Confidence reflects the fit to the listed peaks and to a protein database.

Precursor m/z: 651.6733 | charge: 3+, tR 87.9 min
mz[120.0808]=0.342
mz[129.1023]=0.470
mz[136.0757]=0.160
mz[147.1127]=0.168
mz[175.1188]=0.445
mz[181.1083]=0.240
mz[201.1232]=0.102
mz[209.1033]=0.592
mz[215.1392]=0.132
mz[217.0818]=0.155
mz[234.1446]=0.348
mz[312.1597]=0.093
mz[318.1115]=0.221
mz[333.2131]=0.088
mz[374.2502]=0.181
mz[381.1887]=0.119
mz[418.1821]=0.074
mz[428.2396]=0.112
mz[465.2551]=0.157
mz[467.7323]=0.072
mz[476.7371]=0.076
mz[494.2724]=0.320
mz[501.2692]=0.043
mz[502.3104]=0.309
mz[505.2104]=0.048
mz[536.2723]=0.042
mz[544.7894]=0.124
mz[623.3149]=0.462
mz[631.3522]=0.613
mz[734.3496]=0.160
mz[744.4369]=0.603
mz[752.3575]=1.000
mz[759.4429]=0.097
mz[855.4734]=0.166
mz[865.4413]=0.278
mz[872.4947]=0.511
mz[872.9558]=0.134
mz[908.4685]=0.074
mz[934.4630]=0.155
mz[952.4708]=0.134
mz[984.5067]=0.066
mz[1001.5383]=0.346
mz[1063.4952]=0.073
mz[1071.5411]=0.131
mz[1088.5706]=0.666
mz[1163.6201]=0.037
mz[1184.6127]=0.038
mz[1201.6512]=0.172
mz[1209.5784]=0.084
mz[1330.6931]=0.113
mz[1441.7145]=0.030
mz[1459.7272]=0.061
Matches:
1. HATALEELSEQLEQAKR	0.99
Modified residues: none
Molecular formula: C82H137N25O30
Theoretical neutral mass: 1951.9963 Da
Error: +0.9 ppm
Intensity explained: 79%
Bonds covered: 14 of 16
Protein match: Myosin-10 (MYH10, P35580)
Position in protein: 1201-1217
Precursor neutral mass: 1951.998 Da
Stretches of unproven order: T3-A4, A15-K16
Interpreted peaks:
y1 175.12
y3 374.25
y4 502.31
y5 631.35
y6 744.44
y7 872.49
y8 1001.54
y8++ 501.27
y9 1088.57
y9++ 544.79
y10 1201.65
y11 1330.69
y12 1459.73
y15++ 872.96
y16++ 908.47
b2 209.10
b4 381.19
b5 494.27
b6 623.31
b6++ 312.16
b7 752.36
b8 865.44
b9 952.47
b9++ 476.74
b11 1209.58
y7-NH3 855.47
y7-NH3++ 428.24
y8-NH3 984.51
y9-NH3 1071.54
y9-NH3++ 536.27
y12-H2O 1441.71
b7-H2O 734.35
b9-H2O 934.46
b9-H2O++ 467.73
b10-H2O 1063.50
a2 181.11
internal LS 201.12
internal SE 217.08

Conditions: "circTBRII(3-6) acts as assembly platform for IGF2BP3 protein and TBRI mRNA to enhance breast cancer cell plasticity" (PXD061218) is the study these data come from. Taxon: Homo sapiens. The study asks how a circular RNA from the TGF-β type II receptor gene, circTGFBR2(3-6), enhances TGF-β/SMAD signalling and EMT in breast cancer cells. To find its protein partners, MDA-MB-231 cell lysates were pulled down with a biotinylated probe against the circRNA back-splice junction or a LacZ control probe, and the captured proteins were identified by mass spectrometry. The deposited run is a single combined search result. The sample: strain: MDA-MB-231; material: cell lysate; extract: RNA pull-down with biotinylated antisense probe, on-bead tryptic digest. Protease for the digest: trypsin. Precursors were fragmented using HCD; instrument: Orbitrap Exploris 480.